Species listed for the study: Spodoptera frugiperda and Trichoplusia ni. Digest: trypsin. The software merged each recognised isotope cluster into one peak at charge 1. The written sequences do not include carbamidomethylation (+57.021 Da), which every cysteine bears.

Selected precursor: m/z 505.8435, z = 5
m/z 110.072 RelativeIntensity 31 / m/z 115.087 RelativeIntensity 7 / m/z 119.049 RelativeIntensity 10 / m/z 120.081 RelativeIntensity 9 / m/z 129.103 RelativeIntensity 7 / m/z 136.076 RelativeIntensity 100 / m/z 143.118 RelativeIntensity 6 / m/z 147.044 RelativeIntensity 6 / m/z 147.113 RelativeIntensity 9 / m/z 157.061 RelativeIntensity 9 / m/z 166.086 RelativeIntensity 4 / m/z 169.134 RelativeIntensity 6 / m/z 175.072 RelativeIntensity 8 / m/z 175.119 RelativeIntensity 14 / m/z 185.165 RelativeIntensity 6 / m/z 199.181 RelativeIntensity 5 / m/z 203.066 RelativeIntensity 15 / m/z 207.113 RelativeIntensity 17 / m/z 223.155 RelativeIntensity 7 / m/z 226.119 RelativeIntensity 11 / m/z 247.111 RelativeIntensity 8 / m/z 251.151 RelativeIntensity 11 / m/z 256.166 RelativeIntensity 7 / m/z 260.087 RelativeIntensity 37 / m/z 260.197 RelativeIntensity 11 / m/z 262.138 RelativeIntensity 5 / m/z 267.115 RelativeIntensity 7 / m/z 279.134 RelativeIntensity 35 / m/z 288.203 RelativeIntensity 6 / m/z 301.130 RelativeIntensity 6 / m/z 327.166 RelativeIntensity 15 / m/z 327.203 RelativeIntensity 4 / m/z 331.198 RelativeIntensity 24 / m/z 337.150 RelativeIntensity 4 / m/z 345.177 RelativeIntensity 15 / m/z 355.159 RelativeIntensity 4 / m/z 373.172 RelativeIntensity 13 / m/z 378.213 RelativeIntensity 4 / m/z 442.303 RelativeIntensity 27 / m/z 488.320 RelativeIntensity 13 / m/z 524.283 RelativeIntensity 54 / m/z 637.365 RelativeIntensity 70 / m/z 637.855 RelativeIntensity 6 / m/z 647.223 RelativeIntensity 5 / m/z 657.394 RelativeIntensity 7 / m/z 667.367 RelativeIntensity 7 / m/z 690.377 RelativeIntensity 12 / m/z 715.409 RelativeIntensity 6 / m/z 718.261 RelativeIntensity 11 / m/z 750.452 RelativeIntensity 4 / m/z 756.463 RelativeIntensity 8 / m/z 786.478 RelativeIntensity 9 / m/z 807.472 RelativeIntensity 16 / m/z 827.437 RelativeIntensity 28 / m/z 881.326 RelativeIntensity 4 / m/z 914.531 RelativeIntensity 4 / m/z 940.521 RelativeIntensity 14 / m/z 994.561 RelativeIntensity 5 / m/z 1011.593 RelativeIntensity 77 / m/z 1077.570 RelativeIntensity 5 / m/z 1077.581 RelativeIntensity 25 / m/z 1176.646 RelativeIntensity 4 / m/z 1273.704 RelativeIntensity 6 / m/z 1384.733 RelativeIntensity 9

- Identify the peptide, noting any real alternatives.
  YAYHCGELEEPVHLHSDSILR (prob. 0.99)

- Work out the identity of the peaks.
  immonium Y 136.076
immonium H 110.072
y7 827.437
y9 1077.581
a2 207.113
y1 175.119
y8 940.521
y4 488.320
y6 690.377
y12-H2O 1384.733
y11 1273.704
y2 288.203
y10 1176.646
b7 881.326

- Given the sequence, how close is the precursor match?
  The theoretical value, m/z 505.8434, yields a relative error of +0.2 ppm.

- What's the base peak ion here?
  m/z 136.076, ion immonium Y, the immonium ion of tyrosine.